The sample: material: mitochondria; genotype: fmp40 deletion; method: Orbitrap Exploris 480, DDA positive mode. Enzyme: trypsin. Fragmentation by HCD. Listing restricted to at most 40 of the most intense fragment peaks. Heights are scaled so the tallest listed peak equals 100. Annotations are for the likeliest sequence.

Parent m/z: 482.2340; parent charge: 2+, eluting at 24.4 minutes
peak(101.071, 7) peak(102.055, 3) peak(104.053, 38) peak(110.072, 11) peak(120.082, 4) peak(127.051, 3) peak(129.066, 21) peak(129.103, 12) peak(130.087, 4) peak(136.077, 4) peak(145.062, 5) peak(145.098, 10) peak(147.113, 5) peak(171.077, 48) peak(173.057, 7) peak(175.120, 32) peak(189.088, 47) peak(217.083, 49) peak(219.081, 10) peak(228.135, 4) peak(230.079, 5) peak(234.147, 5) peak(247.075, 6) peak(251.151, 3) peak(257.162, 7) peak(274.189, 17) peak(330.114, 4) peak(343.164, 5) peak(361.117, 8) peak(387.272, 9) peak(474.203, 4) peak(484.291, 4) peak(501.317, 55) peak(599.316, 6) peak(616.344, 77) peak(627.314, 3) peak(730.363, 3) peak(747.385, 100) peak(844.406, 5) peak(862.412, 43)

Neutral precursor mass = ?
Multiplying (m/z − 1.00728) by 2 gives a neutral mass of 962.453 Da.

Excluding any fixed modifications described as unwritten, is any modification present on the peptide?
None to report.

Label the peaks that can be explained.
175.120 y1, 274.189 y2, 387.272 y3, 501.317 y4, 616.344 y5, 747.385 y6, 862.412 y7, 217.083 b2, 257.162 y2-NH3, 484.291 y4-NH3, 599.316 y5-NH3, 730.363 y6-NH3, 844.406 y7-H2O, 330.114 b3-H2O, 189.088 a2, 219.081 internal-DM-CO, 228.135 internal-NI, 230.079 internal-DN, 247.075 internal-DM, 343.164 internal-DNI, 361.117 internal-MDN, 474.203 internal-MDNI, 104.053 imm. M

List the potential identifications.
TDMDNIVR
Confidence in the match: very high, 99%
Lower-ranked matches: none close

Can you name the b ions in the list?
b2.

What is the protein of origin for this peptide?
Protein ATP12, mitochondrial (ATP12, P22135), residues 277 to 284.

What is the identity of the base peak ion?
You are looking at y6 at m/z 747.385, which corresponds to the last 6 residues (MDNIVR), charge 1+.

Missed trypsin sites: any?
No site was missed.